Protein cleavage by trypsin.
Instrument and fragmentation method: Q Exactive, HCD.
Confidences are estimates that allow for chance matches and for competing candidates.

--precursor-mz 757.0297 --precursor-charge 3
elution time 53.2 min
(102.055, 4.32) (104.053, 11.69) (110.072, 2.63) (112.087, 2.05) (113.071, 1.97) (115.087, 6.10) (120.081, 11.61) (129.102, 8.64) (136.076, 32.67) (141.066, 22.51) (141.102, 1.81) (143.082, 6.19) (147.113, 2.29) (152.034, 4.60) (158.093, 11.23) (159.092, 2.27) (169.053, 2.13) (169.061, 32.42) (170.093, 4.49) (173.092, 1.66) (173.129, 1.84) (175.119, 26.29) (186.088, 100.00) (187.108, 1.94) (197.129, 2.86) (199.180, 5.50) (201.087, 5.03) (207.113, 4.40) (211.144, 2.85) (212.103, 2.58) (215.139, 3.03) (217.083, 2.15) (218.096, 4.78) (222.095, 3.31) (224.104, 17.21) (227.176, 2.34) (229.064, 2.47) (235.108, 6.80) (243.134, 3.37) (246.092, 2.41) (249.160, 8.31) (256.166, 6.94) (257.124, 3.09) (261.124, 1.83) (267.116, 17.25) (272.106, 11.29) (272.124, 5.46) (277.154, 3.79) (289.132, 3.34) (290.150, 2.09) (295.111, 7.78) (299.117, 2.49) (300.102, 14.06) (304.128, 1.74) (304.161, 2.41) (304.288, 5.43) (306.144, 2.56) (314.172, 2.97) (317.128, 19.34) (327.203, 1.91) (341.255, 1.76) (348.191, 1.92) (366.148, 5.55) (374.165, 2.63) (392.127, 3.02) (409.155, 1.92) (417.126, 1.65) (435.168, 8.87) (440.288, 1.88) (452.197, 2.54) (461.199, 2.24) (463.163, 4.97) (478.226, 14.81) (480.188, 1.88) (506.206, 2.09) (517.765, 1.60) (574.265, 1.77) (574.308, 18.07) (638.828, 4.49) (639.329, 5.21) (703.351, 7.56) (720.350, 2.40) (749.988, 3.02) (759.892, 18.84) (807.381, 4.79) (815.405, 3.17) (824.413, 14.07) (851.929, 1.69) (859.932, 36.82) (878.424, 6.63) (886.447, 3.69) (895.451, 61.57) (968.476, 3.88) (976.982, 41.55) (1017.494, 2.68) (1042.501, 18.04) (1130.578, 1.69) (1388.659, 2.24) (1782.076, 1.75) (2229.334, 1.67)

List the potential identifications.
ANMYAAELEELRASLESSER (prob. 0.99)

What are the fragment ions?
y1 175.119, y2 304.161, y4 478.226, y6 720.350, y7 807.381, y8 878.424, y9^2 517.765, y10^2 574.308, y11^2 638.828, y12^2 703.351, y13^2 759.892, y14^2 824.413, y15^2 859.932, y16^2 895.451, y17^2 976.982, y18^2 1042.501, b2 186.088, b3 317.128, b4 480.188, y3-NH3 374.165, y4-NH3 461.199, y9-NH3 1017.494, y10-NH3 1130.578, y12-NH3 1388.659, y14-H2O^2 815.405, y16-H2O^2 886.447, y17-NH3^2 968.476, b2-NH3 169.061, b3-H2O 299.117, b3-NH3 300.102, b4-NH3 463.163, a2 158.093, a3 289.132, a4 452.197, int(AA-CO) 115.087, int(AA) 143.082, int(AE-CO) 173.092, int(AE) 201.087, int(YA-CO) 207.113, int(EL-CO) 215.139, int(ES) 217.083, int(NM-CO) 218.096, int(YA) 235.108, int(EL) 243.134, int(NM) 246.092, int(MY-CO) 267.116, int(AAE) 272.124, int(MY) 295.111, int(YAA) 306.144, int(AEL) 314.172, int(MYA) 366.148, int(NMY) 409.155, Imm-E 102.055, Imm-M 104.053, Imm-R-NH3 112.087, Imm-Y 136.076, y11^2 13C 639.329